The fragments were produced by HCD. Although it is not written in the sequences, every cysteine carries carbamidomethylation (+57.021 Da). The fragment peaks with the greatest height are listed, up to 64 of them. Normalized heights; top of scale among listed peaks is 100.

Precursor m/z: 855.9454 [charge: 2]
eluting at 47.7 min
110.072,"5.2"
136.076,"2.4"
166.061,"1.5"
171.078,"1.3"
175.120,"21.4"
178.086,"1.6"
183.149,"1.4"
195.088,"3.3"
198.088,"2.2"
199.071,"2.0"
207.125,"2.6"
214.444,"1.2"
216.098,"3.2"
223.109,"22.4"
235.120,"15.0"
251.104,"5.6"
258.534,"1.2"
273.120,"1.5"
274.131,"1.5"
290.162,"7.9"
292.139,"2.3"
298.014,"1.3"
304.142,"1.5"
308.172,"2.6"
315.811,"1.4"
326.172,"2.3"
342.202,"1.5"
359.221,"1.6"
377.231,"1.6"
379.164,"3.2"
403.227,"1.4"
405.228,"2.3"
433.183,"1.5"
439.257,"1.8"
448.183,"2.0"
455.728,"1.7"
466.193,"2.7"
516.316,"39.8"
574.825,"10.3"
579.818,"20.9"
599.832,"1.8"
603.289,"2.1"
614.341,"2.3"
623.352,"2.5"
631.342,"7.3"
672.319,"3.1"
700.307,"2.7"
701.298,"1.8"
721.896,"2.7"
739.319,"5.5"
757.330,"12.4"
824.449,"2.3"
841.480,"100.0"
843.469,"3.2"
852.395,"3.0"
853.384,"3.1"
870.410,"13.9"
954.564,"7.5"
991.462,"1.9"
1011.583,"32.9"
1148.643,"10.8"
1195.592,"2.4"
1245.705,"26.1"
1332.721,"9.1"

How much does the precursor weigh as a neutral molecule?
Applying (m/z − 1.00728) × 2 yields 1709.876 Da.

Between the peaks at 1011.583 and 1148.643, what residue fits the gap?
That is a gap of 137.060, so it matches histidine (H) (residue mass 137.059).

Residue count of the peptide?
Its length is 15 residues.

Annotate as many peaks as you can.
y_1 (175.120), y_3 (403.227), y_4 (516.316), y_5 (631.342), y_7 (841.480), y_8 (954.564), y_9 (1011.583), y_10 (1148.643), y_10^2+ (574.825), y_11 (1245.705), y_11^2+ (623.352), y_12 (1332.721), b_2 (251.104), b_3 (379.164), b_4 (466.193), b_6 (700.307), b_7 (757.330), b_8 (870.410), b_11 (1195.592), y_2-17 (273.120), y_7-17 (824.449), y_11-18^2+ (614.341), y_13-18^2+ (721.896), b_4-18 (448.183), b_7-18 (739.319), b_8-18 (852.395), b_8-17 (853.384), a_2 (223.109), internal HG (195.088), internal QS-18 (198.088), internal PH-28 (207.125), internal QS (216.098), internal PH (235.120), internal PHG (292.139), internal HGI (308.172), internal PID (326.172), internal IDL (342.202), internal PHGI (405.228), internal IPID (439.257), imm H (110.072), imm Y (136.076)

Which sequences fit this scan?
1) SYQSPHGIPIDLLDR: secure, 99%

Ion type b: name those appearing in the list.
b2, b3, b4, b6, b7, b8 and b11.